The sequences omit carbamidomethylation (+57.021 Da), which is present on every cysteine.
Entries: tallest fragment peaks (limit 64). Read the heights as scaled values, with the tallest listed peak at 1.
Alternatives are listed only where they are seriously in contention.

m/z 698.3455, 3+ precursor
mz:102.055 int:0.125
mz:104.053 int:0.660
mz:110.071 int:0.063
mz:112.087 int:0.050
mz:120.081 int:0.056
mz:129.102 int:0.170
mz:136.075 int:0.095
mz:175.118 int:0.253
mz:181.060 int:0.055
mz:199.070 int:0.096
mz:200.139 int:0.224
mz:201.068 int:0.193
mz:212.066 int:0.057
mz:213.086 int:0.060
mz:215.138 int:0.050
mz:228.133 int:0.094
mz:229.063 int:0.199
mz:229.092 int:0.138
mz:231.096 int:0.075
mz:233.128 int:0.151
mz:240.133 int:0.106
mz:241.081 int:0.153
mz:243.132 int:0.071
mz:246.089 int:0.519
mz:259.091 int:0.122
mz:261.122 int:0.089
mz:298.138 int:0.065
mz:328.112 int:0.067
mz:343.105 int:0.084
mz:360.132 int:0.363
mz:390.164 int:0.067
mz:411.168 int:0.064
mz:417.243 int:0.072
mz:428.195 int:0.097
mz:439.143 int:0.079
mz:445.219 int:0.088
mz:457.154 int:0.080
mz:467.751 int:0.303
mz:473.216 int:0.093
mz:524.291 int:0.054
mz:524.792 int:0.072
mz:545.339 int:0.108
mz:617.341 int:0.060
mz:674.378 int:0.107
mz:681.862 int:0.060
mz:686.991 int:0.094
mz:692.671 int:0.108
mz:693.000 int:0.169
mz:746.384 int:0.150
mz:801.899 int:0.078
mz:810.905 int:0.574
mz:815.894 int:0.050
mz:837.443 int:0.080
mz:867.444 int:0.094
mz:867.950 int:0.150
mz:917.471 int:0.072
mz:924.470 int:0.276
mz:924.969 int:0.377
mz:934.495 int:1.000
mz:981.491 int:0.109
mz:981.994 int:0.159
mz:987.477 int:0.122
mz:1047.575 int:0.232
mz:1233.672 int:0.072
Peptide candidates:
* MNNIEEESVLPYEKLER | 99%
Modified residues: none
Monoisotopic mass: 2092.0147 Da
Intensity explained: 83%
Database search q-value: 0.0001
Organism: Brugia malayi
Measured neutral mass: 2092.015 Da
Stretches of unproven order: S8-V9, L15-E16
Identified fragments:
102.055: E immonium
104.053: M immonium
112.087: R-17 immonium
136.075: Y immonium
175.118: y1
200.139: int NI-28
215.138: int IE-28
228.133: int NI
229.063: b2-17
229.092: int NN
231.096: int EE-28
233.128: int PY-28
241.081: int EE-18
243.132: int IE
246.089: b2
259.091: int EE
261.122: int PY
343.105: b3-17
360.132: b3
390.164: int PYE
417.243: y3
445.219: a4
467.751: y7^2
473.216: b4
524.291: y8^2
545.339: y4
617.341: y10^2
674.378: y5
681.862: y11^2
692.671: precursor-17^3
693.000: precursor-17^3 isotope
746.384: y12^2
801.899: y13-18^2
810.905: y13^2
837.443: y6
867.444: y14^2
867.950: y14^2 isotope
917.471: y7-17
924.470: y15^2
924.969: y15^2 isotope
934.495: y7
981.491: y16^2
981.994: y16^2 isotope
1047.575: y8
1233.672: y10

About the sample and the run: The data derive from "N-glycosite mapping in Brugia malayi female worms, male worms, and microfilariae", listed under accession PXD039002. The origin of the sample is Brugia malayi. Sample conditions: material: whole worms; time: adult male; treatment: PNGase F deglycosylation in 18O water; extract: total tryptic peptides (no enrichment). The enzyme used for digestion was trypsin. Source instrument: Q Exactive.